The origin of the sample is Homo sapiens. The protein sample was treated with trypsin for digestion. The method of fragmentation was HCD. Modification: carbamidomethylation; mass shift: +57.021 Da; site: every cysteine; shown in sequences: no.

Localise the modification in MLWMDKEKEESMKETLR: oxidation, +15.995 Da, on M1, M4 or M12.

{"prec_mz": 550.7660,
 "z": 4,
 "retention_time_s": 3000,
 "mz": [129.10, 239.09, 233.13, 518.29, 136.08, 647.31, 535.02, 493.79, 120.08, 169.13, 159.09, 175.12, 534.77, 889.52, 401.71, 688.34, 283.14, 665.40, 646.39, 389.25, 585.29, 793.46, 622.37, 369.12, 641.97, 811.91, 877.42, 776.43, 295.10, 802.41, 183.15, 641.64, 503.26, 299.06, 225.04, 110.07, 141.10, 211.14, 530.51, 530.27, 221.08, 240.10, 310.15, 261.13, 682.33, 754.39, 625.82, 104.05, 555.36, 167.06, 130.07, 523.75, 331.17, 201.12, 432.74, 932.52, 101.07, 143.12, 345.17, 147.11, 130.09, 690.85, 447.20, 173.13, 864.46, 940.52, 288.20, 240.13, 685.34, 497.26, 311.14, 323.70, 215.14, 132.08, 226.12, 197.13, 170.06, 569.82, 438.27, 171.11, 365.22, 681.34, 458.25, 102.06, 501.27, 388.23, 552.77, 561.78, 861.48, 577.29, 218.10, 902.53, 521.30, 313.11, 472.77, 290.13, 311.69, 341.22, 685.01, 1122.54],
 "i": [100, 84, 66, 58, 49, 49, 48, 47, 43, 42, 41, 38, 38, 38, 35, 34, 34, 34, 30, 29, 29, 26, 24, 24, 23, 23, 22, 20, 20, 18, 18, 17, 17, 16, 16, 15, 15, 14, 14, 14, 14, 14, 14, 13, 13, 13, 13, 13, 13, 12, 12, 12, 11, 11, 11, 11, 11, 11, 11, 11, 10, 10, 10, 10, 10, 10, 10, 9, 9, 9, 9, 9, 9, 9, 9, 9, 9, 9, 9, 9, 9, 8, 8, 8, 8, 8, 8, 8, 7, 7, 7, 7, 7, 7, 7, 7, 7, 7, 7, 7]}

The evidence from y14³⁺ at 585.29, y15³⁺ at 647.31 and y14²⁺ at 877.42 fits M1 and not M4. ion(s): y14³⁺ at 585.29, y15³⁺ at 647.31 and y13²⁺ at 811.91 | fits: M1 | does not fit: M12. The site is M1: M[+15.9949]LWMDKEKEESMKETLR.

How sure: high, 99%
Peak labels: 175.12 -> y1 | 288.20 -> y2 | 389.25 -> y3 | 518.29 -> y4 | 646.39 -> y5 | 323.70 -> y5²⁺ | 864.46 -> y7 | 432.74 -> y7²⁺ | 497.26 -> y8²⁺ | 1122.54 -> y9 | 561.78 -> y9²⁺ | 625.82 -> y10²⁺ | 754.39 -> y12²⁺ | 503.26 -> y12³⁺ | 811.91 -> y13²⁺ | 877.42 -> y14²⁺ | 585.29 -> y14³⁺ | 647.31 -> y15³⁺ | 685.01 -> y16³⁺ | 261.13 -> b2 | 447.20 -> b3 | 501.27 -> y4-NH3 | 552.77 -> y9-H2O²⁺ | 681.34 -> y11-H2O²⁺ | 197.13 -> b2-CH4SO | 233.13 -> a2 | 534.77 -> parent-CH4SO⁴⁺ | 102.06 -> imm E | 104.05 -> imm M | 159.09 -> imm W | 535.02 -> parent-CH4SO⁴⁺ M+1 | 685.34 -> y16³⁺ M+1